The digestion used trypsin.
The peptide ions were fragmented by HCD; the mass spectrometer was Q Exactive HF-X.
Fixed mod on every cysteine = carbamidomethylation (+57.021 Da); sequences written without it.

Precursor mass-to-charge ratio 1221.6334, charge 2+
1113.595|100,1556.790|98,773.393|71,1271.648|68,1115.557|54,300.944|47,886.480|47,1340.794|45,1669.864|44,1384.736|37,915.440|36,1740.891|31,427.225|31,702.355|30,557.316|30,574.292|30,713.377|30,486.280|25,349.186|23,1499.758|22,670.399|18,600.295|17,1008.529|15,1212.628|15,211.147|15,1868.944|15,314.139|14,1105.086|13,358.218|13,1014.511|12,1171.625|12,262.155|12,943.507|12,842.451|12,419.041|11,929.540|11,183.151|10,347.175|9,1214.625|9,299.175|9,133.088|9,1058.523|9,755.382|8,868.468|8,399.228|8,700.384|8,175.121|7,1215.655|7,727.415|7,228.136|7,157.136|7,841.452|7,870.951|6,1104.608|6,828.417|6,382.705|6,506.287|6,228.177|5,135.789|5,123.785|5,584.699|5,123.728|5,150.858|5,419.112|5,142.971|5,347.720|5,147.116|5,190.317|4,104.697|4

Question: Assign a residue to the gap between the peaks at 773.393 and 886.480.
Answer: They sit 113.087 apart, and that matches leucine or isoleucine (L/I) (residue mass 113.084).

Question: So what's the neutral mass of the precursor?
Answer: In daltons, 2441.252, from (m/z − 1.00728) × 2.

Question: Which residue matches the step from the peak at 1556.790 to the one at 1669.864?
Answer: The match is leucine or isoleucine (L/I): gap 113.074, residue mass 113.084.

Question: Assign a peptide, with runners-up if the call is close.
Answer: TDPLFQAIGDLGVTVSDLNHSSR, 99%

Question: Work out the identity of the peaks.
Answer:
- 175.121: y1
- 183.151: internal PL-28
- 211.147: internal PL
- 228.136: internal LN
- 262.155: y2
- 314.139: b3
- 347.175: internal FQA
- 349.186: y3
- 358.218: internal PLF
- 399.228: a4
- 427.225: b4
- 486.280: internal PLFQ
- 557.316: internal PLFQA
- 574.292: b5
- 600.295: y5
- 670.399: internal PLFQAI
- 702.355: b6
- 713.377: y6
- 755.382: b7-18
- 773.393: b7
- 828.417: y7
- 868.468: b8-18
- 870.951: y17(2+)
- 886.480: b8
- 915.440: y8
- 943.507: b9
- 1008.529: y19(2+)
- 1014.511: y9
- 1058.523: b10
- 1105.086: y21-17(2+)
- 1113.595: y21(2+)
- 1115.557: y10
- 1171.625: b11
- 1212.628: precursor-18(2+)
- 1214.625: y11
- 1271.648: y12
- 1384.736: y13
- 1499.758: y14
- 1556.790: y15
- 1669.864: y16
- 1740.891: y17
- 1868.944: y18

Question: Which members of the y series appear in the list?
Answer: y1, y2, y3, y5, y6, y7, y8, y9, y10, y11, y12, y13, y14, y15, y16, y17, y18, y19 and y21.